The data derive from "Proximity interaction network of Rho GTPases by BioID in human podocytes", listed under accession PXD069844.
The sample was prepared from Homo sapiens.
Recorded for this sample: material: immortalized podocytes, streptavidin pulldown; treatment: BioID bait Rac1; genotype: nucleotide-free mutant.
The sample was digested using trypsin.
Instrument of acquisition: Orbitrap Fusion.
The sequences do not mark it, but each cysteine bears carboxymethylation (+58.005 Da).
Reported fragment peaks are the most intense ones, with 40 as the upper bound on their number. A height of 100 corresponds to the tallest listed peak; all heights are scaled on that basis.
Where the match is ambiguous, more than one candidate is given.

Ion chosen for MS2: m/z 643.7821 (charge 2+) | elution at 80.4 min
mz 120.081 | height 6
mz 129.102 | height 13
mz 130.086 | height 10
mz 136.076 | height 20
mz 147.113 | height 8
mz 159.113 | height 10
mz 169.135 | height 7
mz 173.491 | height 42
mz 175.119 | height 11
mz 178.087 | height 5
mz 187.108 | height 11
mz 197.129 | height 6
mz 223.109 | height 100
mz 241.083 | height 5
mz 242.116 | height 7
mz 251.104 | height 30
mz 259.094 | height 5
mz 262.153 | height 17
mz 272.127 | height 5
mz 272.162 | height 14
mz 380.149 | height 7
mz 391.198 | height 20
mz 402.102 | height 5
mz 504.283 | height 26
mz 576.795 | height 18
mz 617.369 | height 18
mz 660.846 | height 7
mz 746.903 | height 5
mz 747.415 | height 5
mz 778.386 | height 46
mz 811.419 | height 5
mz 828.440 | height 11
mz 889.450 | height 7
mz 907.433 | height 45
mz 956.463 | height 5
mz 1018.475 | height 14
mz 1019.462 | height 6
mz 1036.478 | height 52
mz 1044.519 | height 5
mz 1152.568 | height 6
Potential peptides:
1. SYEECIIESR (99%)
Modified residues: only the fixed ones
Formula: C53H83N13O22S
Backbone bonds with an ion: 8 of 9
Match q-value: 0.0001
Protein match: Cation-independent mannose-6-phosphate receptor (IGF2R, P11717)
Residues: 1913-1922
Organism: Homo sapiens
Explained peaks:
175.119: y1+
262.153: y2+
391.198: y3+
504.283: y4+
617.369: y5+
778.386: y6+
907.433: y7+
1036.478: y8+
251.104: b2+
380.149: b3+
1018.475: y8-H2O+
1019.462: y8-NH3+
223.109: a2+
241.083: internal EE-H2O
259.094: internal EE
136.076: Imm-Y